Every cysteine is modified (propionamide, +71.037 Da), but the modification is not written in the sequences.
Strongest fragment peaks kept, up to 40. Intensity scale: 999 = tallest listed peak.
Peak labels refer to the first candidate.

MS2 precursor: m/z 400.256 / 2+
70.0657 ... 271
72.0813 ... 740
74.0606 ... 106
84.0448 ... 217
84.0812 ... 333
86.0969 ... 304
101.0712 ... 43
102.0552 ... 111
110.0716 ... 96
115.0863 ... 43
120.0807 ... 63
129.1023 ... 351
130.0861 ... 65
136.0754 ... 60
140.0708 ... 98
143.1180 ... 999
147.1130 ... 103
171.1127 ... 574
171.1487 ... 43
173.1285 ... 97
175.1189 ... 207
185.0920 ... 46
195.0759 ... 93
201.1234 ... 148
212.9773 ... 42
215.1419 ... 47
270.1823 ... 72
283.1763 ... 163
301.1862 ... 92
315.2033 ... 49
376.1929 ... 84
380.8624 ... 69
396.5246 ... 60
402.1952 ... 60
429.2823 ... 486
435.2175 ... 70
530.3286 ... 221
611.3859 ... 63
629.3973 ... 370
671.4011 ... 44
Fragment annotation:
mz,ion
147.1130,y1 +K
429.2823,y4 +PGK
215.1419,y4 2+
530.3286,y5 +T
629.3973,y6 +V
315.2033,y6 2+
171.1127,b2 +AV
270.1823,b3 +V
129.1023,y1-H2O
130.0861,y1-NH3
611.3859,y6-H2O
143.1180,a2
173.1285,int. VT-CO
201.1234,int. VT
283.1763,int. PGK
70.0657,immonium P
72.0813,immonium V
74.0606,immonium T
84.0812,immonium K-NH3
Candidate: AVVTPGKK 95%
Modifications: none | Elemental formula: C36H66N10O10 | Theoretical neutral mass: 798.4963 Da | Matched intensity: 73% | Backbone bonds with an ion: 4 of 7 | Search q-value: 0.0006 | Protein match: Nucleolin (NCL, E1B8K6) | Observed mass: 798.497 Da

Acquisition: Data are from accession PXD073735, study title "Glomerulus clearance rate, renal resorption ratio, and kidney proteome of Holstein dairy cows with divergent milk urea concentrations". Sample from Bos taurus. The sample: strain: German Holstein; material: kidney cortex and medulla; medium: total mixed ration, 15% crude protein. Digestion protease: trypsin. The instrument was Q Exactive HF.